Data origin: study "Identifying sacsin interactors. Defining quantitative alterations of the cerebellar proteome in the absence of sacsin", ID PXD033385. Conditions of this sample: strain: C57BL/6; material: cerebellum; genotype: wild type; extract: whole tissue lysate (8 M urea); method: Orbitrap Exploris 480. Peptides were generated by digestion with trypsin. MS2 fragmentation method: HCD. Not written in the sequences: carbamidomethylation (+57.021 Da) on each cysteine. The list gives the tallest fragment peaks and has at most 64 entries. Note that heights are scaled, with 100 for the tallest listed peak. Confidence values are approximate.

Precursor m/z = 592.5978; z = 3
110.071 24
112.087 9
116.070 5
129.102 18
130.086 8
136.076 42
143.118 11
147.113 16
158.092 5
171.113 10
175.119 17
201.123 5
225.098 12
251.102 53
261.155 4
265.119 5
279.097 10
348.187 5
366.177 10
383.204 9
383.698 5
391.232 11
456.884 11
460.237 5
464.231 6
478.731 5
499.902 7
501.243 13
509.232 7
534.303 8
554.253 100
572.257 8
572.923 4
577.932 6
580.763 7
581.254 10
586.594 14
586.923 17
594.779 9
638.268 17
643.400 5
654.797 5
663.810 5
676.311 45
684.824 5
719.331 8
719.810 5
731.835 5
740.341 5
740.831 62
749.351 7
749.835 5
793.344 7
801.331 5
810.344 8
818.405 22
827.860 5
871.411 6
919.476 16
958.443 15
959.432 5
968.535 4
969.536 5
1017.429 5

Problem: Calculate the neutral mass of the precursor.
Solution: 1774.772 Da, found by subtracting 1.00728 from the m/z and multiplying the difference by 3.

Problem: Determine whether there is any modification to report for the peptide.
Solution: Modifications to report: none.

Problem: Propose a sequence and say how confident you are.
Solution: DYEYNRYRDYYR (confident, 98%)

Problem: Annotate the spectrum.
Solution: {"imm(R-NH3)": 112.09, "imm(Y)": 136.08, "y1-NH3+": 158.09, "y1+": 175.12, "a2+": 251.10, "b2+": 279.10, "y9+++": 456.88, "y10+++": 499.90, "y3+": 501.24, "y11+++": 554.25, "b8-NH3++": 572.26, "b8++": 580.76, "precursor-H2O+++": 586.59, "precursor-NH3+++": 586.92, "y8-NH3++": 594.78, "b9++": 638.27, "y9-NH3++": 676.31, "y9++": 684.82, "b10++": 719.81, "y10-H2O++": 740.34, "y10-NH3++": 740.83, "y10++": 749.35, "b11++": 801.33}